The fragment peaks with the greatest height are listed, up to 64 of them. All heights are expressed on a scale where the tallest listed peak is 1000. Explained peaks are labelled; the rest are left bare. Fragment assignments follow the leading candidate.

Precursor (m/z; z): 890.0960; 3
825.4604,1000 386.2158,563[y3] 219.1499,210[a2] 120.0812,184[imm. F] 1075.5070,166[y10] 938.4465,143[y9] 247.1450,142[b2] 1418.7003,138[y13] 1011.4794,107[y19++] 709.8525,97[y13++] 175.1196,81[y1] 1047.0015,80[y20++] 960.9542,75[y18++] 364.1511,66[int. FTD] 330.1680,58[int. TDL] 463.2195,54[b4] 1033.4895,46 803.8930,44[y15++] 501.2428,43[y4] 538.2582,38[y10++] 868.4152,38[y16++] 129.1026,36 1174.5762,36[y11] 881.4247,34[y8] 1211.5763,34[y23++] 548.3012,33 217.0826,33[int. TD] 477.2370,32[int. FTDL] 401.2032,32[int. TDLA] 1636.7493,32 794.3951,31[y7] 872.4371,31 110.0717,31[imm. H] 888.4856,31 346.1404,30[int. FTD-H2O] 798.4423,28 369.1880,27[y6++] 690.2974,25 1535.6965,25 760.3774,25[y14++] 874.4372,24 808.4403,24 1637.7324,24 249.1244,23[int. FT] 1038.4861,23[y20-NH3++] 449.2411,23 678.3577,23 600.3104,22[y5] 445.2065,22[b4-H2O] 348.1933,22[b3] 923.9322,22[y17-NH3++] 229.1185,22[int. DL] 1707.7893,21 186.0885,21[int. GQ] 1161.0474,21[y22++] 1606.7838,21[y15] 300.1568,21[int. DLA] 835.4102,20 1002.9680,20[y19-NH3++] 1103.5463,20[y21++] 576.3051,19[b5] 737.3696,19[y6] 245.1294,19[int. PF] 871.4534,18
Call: VFTDLATGQESTPFVHGSGHVDPNR, near certain
Chemical formula: C116H174N34O39
Theoretical neutral mass: 2667.2677 Da
Error: -0.6 ppm
Matched intensity: 67%
Bonds covered: 20 of 24
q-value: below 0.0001
Neutral mass: 2667.266 Da

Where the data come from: Enzyme used for proteolysis: trypsin. MS2 fragmentation method: HCD.